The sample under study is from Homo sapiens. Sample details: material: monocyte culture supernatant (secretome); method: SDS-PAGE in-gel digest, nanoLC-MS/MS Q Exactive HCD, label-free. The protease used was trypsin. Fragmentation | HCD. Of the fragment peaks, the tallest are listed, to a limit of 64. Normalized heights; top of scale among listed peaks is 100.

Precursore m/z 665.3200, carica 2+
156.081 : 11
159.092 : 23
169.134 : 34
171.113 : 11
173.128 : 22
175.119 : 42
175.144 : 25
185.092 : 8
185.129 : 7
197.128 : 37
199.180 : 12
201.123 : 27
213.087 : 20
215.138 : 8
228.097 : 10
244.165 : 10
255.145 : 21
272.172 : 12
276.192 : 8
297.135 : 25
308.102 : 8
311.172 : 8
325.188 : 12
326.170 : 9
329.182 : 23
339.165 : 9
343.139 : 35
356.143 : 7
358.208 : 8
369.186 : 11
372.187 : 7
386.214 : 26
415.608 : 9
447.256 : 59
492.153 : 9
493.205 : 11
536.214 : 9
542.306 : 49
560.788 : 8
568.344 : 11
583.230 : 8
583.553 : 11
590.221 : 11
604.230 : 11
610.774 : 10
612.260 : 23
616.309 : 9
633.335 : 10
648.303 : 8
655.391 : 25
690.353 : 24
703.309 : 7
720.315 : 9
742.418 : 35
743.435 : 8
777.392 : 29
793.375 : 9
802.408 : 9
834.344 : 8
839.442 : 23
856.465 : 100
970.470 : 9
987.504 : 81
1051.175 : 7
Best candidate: [Acetyl]-NWMNSLGVNPR
How sure: 0.99
Modifications: acetylation on the N-terminus
Formula: C57H88N18O17S
Bond coverage: 8 of 10
Precursor neutral mass: 1328.625 Da
Fragment matches:
y1 175.119
y2 272.172
y3 386.214
y5 542.306
y6 655.391
y7 742.418
y8 856.465
y9 987.504
b2 343.139
y2-NH3 255.145
y3-NH3 369.186
y8-NH3 839.442
y9-NH3 970.470
internal-LG 171.113
internal-SL-CO 173.128
internal-SL 201.123
internal-VNP 311.172
internal-NSLG 372.187
W immonium 159.092